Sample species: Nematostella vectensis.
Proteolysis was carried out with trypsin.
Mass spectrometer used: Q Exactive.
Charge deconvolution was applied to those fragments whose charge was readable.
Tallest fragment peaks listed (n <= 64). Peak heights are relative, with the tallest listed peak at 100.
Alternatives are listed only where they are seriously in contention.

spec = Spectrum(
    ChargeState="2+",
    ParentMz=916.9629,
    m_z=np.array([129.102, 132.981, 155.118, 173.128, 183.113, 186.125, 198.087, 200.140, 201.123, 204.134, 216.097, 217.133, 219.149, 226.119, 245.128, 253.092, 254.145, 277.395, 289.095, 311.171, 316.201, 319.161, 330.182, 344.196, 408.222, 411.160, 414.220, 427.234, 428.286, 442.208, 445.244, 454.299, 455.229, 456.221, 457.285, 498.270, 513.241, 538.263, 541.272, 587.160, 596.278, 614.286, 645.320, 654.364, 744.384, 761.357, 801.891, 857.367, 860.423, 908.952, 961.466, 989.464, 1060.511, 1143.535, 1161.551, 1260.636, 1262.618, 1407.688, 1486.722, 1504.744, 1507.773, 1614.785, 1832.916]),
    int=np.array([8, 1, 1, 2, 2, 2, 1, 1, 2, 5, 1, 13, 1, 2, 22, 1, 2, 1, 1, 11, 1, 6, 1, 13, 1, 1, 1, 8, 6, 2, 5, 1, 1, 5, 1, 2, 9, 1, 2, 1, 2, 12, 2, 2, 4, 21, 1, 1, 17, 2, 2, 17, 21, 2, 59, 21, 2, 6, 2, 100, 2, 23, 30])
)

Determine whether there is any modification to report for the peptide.
No, there is none to report.

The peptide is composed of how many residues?
A total of 17 residues.

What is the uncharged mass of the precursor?
The calculation (m/z − 1.00728) × 2 returns 1831.911 Da.

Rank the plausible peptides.
LSQPFVTAEVFTGHDGK (99%)

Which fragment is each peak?
1504.744 -> y14, 1161.551 -> y11, 1832.916 -> parent, 1614.785 -> y15-H2O, 245.128 -> PF internal, 1060.511 -> y10, 761.357 -> y7, 860.423 -> y8, 989.464 -> y9, 217.133 -> PF-CO internal, 344.196 -> PFV internal, 614.286 -> y6, 311.171 -> b3-H2O, 513.241 -> y5, 129.102 -> y1-H2O, 1407.688 -> y13, 319.161 -> y3, 204.134 -> y2, 456.221 -> y4, 445.244 -> PFVT internal, 183.113 -> b2-H2O, 201.123 -> b2, 226.119 -> QP internal, 1486.722 -> y14-H2O, 1143.535 -> y11-H2O, 596.278 -> y6-H2O, 645.320 -> PFVTAE internal, 654.364 -> b6-H2O, 173.128 -> a2, 186.125 -> y2-H2O, 253.092 -> HD internal, 411.160 -> TGHD internal, 408.222 -> b4-H2O, 198.087 -> SQ-H2O internal, 216.097 -> SQ internal

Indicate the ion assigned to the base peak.
The ion y14 accounts for m/z 1504.744: the last 14 residues (PFVTAEVFTGHDGK), charge 1+.